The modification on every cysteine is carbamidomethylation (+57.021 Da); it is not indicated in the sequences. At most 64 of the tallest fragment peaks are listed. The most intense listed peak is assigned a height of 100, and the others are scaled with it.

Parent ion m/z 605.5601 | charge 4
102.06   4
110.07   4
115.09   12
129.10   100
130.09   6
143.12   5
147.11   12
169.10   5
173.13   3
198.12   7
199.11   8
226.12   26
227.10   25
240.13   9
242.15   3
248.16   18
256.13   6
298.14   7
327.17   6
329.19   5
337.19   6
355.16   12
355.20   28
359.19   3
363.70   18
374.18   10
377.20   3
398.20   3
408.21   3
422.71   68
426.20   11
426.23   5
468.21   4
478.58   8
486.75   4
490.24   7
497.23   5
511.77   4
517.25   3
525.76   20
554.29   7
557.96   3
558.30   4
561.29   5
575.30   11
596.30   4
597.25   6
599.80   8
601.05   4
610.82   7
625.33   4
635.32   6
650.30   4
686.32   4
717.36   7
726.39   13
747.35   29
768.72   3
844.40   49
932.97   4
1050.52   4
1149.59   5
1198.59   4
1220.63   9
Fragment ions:
y1 +K	147.11
y2 +T	248.16
y3 +E	377.20
y6 +ASD	650.30
y7 +P	747.35
y7^2	374.18
y8 +P	844.40
y8^2	422.71
y9^2 +K	486.75
y11 +PE	1198.59
y11^2	599.80
y12^2 +A	635.32
y18^2	932.97
b2 +PQ	226.12
b3 +E	355.16
b4 +A	426.20
b5 +K	554.29
b9^2	490.24
b10 +A	1050.52
b10^2	525.76
b11 +V	1149.59
b11^2	575.30
b12 +A	1220.63
b12^2	610.82
b16^3	557.96
y1-H2O	129.10
y1-NH3	130.09
y3-H2O	359.19
b10-NH3^2	517.25
a2	198.12
a3	327.17
a4	398.20
parent-NH3^4	601.05
int AP	169.10
int PE-CO	199.11
int PE	227.10
int AAV	242.15
int PAS	256.13
int APE	298.14
int PEK-H2O	337.19
int PEK	355.20
int EAKP	426.23
int PPASD	468.21
int PQEAA	497.23
int PQEAAV	596.30
int PPASDE	597.25
Imm-E	102.06
b16^3 M+1	558.30
Top candidate: PQEAKPQEAAVAPEKPPASDETK at M+1 [probable, 90%]
Share of listed intensity explained: 85% | Cleavages seen: 15 of 22 | Protein match: Myristoylated alanine-rich C-kinase substrate (MARCKS, P29966) | Measured neutral mass: 2418.211 Da (M+1 peak) | Order taken from the database: P1-Q2, P6-A9, P13-E14, A18-D20

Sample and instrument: Sample source (organism): Homo sapiens. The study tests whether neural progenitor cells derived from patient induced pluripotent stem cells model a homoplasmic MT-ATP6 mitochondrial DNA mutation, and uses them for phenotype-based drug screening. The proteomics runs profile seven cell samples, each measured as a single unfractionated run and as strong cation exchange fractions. Frag. method: HCD.